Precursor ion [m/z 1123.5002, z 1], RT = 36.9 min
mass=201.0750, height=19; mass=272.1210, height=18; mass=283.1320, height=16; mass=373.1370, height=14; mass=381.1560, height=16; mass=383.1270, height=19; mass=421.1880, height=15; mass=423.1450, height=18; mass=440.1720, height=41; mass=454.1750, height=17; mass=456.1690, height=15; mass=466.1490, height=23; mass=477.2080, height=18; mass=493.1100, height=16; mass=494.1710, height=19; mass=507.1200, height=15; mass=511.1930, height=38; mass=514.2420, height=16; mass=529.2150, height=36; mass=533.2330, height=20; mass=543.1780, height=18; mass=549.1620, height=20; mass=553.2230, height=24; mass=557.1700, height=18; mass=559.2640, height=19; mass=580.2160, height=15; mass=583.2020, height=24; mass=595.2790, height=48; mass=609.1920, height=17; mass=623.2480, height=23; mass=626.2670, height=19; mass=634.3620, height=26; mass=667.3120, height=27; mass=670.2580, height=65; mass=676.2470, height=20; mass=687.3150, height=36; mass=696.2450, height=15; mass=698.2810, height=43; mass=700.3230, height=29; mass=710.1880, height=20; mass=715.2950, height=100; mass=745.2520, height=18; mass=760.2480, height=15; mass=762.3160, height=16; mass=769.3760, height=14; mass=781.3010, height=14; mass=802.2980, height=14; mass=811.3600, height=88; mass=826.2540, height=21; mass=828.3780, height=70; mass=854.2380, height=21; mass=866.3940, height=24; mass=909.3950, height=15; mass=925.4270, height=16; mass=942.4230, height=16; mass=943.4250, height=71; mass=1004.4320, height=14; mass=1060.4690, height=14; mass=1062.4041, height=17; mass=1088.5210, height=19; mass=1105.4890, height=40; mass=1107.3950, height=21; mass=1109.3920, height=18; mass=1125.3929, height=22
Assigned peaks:
m/z 595.2790: y(4)
m/z 866.3940: y(7)
m/z 529.2150: b(5)
m/z 715.2950: b(6)
m/z 828.3780: b(7)
m/z 942.4230: b(8)
m/z 440.1720: b(4)-H2O
m/z 1105.4890: parent-H2O
m/z 272.1210: int AEA
Peptide: QEAEAWLNY (very strong)
Molecular formula: C51H70N12O17 | Theoretical neutral mass: 1122.4982 Da | Intensity explained: 24% | Source protein: 2'-5'-oligoadenylate synthase 1 (OAS1, P00973) | Position in protein: 321-329 | Neutral mass: 1122.493 Da | Stretches of unproven order: Q1-E2, A3-A5

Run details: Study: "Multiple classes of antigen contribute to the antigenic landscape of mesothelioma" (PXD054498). This one is from Homo sapiens. Pleural effusion cells lysed; HLA class I complexes immunoprecipitated with W6/32 on Protein A resin, eluted with 10% acetic acid, filtered through a 5 kDa cutoff; Evosep One Whisper 20 SPD, timsTOF Pro 2 DDA with iRT peptides. Sample conditions: material: pleural effusion cells; clinical group: epithelioid malignant pleural mesothelioma; extract: HLA class I peptides (W6/32 immunoprecipitation). Undigested sample; no protease applied. The instrument in this experiment was Bruker Daltonics timsTOF series.